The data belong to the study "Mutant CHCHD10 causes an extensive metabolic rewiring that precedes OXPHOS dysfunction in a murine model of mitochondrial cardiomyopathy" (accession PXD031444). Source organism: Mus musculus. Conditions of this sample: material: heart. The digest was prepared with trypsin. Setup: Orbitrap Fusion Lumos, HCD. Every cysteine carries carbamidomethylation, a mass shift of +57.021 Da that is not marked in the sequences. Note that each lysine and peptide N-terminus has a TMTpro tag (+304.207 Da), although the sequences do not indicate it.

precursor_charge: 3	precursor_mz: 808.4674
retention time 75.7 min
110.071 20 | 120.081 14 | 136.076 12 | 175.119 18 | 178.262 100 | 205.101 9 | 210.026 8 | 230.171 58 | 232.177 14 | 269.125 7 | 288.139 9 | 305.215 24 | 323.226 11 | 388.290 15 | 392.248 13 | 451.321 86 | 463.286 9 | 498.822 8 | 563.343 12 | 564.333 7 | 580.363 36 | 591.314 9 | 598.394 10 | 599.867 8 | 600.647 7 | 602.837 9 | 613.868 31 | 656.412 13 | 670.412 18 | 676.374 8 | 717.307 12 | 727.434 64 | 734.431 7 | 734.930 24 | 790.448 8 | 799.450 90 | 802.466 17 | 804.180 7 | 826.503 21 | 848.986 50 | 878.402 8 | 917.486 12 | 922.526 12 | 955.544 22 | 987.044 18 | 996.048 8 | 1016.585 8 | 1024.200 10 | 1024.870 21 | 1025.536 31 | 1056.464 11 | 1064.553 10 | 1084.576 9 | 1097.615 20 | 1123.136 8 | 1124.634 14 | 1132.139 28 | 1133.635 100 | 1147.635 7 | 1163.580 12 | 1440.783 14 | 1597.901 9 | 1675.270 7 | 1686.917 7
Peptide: SATKETLEEVFEK
Posterior probability: 99%
Calculated monoisotopic mass: 2422.3777 Da
Explained intensity: 46%
Bonds covered: 12 of 12
Source protein: Nucleolin (Ncl, P09405)
Position in protein: 497-509
Neutral mass: 2422.380 Da
Order not shown by the fragments: none
Peak assignments:
110.071 20 [?] | 120.081 14 [F immonium] | 136.076 12 [?] | 175.119 18 [?] | 178.262 100 [?] | 205.101 9 [?] | 210.026 8 [?] | 230.171 58 [?] | 232.177 14 [?] | 269.125 7 [?] | 288.139 9 [?] | 305.215 24 [tag ion] | 323.226 11 [?] | 388.290 15 [?] | 392.248 13 [b1] | 451.321 86 [y1] | 463.286 9 [b2] | 498.822 8 [b4^2] | 563.343 12 [b5^2] | 564.333 7 [b3] | 580.363 36 [y2] | 591.314 9 [?] | 598.394 10 [?] | 599.867 8 [?] | 600.647 7 [?] | 602.837 9 [?] | 613.868 31 [b6^2] | 656.412 13 [?] | 670.412 18 [b7^2] | 676.374 8 [?] | 717.307 12 [?] | 727.434 64 [y3] | 734.431 7 [?] | 734.930 24 [b8^2] | 790.448 8 [b9-H2O^2] | 799.450 90 [b9^2] | 802.466 17 [precursor-H2O^3] | 804.180 7 [?] | 826.503 21 [y4] | 848.986 50 [b10^2] | 878.402 8 [?] | 917.486 12 [?] | 922.526 12 [b11^2] | 955.544 22 [y5] | 987.044 18 [b12^2] | 996.048 8 [?] | 1016.585 8 [y12^2] | 1024.200 10 [?] | 1024.870 21 [?] | 1025.536 31 [?] | 1056.464 11 [?] | 1064.553 10 [?] | 1084.576 9 [?] | 1097.615 20 [?] | 1123.136 8 [?] | 1124.634 14 [?] | 1132.139 28 [?] | 1133.635 100 [?] | 1147.635 7 [?] | 1163.580 12 [?] | 1440.783 14 [?] | 1597.901 9 [b9] | 1675.270 7 [?] | 1686.917 7 [?]